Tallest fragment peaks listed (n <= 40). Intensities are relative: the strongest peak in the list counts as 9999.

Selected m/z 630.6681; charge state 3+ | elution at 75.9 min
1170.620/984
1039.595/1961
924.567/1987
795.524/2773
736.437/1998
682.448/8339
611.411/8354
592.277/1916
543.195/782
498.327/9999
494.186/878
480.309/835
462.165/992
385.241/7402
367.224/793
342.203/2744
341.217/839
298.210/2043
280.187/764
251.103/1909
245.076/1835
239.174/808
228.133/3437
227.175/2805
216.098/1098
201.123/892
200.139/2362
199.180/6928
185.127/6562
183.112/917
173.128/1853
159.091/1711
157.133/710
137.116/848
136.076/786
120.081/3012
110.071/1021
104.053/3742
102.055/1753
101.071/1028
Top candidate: IIDYSQMDELALLSLR[Label:13C(6)15N(4)]
Confidence in the match: confident, 99%
Observed mass: 1888.982 Da
Order taken from the database: Y4-Q6
Assigned peaks:
1170.620/984 y10
1039.595/1961 y9
924.567/1987 y8
795.524/2773 y7
736.437/1998 unknown
682.448/8339 y6
611.411/8354 y5
592.277/1916 unknown
543.195/782 unknown
498.327/9999 y4
494.186/878 int DYSQ
480.309/835 y4-H2O
462.165/992 int SQMD
385.241/7402 y3
367.224/793 unknown
342.203/2744 b3
341.217/839 unknown
298.210/2043 y2
280.187/764 unknown
251.103/1909 int YS
245.076/1835 int DE
239.174/808 unknown
228.133/3437 unknown
227.175/2805 b2
216.098/1098 int SQ
201.123/892 int LS
200.139/2362 unknown
199.180/6928 a2
185.127/6562 y1
183.112/917 int LS-H2O
173.128/1853 int LS-CO
159.091/1711 unknown
157.133/710 unknown
137.116/848 unknown
136.076/786 immonium Y
120.081/3012 unknown
110.071/1021 unknown
104.053/3742 immonium M
102.055/1753 immonium E
101.071/1028 immonium Q

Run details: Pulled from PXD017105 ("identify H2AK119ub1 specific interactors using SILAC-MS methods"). The sample is from Homo sapiens. Experimental condition: strain: HEK293T; material: nuclear extract pull-down; extract: mononucleosome pull-down, in-gel digest; bait: H2AK119ub1 mononucleosome and unmodified H2A mononucleosome mixed. Digestion of the proteins employed trypsin. Data were collected with HCD fragmentation on Q Exactive.